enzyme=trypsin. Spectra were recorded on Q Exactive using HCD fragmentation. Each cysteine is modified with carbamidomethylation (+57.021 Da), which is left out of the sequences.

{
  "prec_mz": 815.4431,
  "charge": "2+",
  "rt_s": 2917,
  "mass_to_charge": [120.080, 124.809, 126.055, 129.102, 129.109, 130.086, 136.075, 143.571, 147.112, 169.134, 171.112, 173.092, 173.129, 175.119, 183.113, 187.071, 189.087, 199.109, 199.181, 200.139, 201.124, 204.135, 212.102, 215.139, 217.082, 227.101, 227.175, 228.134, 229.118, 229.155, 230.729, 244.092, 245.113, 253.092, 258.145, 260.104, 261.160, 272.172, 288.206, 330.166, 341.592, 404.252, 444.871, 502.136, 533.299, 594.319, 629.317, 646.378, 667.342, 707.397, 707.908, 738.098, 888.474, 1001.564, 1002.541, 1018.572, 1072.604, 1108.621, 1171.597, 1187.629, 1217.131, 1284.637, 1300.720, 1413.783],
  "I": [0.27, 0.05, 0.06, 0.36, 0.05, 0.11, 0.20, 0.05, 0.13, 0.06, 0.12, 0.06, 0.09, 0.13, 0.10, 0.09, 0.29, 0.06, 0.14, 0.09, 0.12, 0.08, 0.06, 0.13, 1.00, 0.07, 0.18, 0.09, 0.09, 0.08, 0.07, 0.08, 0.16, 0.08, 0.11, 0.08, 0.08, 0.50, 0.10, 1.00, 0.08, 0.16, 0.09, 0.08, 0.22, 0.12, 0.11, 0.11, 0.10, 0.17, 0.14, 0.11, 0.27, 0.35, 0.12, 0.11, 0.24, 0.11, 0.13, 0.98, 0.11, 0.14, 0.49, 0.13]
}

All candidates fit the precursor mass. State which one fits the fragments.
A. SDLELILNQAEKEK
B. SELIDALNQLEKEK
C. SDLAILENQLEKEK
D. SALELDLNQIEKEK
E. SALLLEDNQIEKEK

Result: B, SELIDALNQLEKEK.

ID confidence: 99%
Fragment annotation: y1-H2O = 129.10, y1-NH3 = 130.09, y1 = 147.11, int(DA) = 187.07, a2 = 189.09, int(LI-CO) = 199.18, int(LN-CO) = 200.14, int(ID-CO) = 201.12, b2 = 217.08, int(LI) = 227.18, int(LN) = 228.13, int(ID) = 229.12, y2-H2O = 258.15, b3 = 330.17, y3 = 404.25, y4 = 533.30, y10^2 = 594.32, b6 = 629.32, y5 = 646.38, y12^2 = 707.40, y7 = 888.47, y8 = 1001.56, y9 = 1072.60, y10 = 1187.63, y11 = 1300.72, y12 = 1413.78